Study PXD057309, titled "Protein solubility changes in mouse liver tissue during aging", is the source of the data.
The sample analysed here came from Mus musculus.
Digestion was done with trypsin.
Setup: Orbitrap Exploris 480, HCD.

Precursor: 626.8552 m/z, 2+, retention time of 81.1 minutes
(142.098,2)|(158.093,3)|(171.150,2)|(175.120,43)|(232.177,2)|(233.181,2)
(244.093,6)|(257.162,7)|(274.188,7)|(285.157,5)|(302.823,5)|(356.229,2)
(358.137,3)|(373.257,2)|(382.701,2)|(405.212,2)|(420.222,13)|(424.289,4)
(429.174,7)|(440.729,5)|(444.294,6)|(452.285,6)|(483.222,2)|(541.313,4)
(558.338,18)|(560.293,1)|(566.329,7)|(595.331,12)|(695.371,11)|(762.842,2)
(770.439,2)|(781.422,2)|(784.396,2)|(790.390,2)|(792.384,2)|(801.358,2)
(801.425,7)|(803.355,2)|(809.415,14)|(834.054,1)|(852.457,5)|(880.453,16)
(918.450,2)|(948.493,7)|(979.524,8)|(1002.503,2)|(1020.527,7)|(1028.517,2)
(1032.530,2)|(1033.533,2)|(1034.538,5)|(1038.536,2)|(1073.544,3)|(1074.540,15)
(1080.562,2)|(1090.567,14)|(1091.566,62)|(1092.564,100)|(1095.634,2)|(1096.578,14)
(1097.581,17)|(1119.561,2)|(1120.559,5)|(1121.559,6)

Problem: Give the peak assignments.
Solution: 175.120: y1; 274.188: y2; 373.257: y3; 444.294: y4; 558.338: y5; 801.425: y7; 452.285: b1; 566.329: b2; 695.371: b3; 809.415: b4; 880.453: b5; 979.524: b6; 158.093: y1-17; 257.162: y2-17; 356.229: y3-17; 541.313: y5-17; 784.396: y7-17; 792.384: b4-17; 424.289: a1; 781.422: a4; 852.457: a5; 285.157: internal NAV; 358.137: internal NEN; 429.174: internal NENA

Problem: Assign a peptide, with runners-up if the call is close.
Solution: [TMTpro]-FNENAVVR (confidence 99%)

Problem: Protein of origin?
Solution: Galectin-9 (Lgals9, O08573), residues 270 to 277.

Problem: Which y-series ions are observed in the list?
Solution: y1, y2, y3, y4, y5 and y7.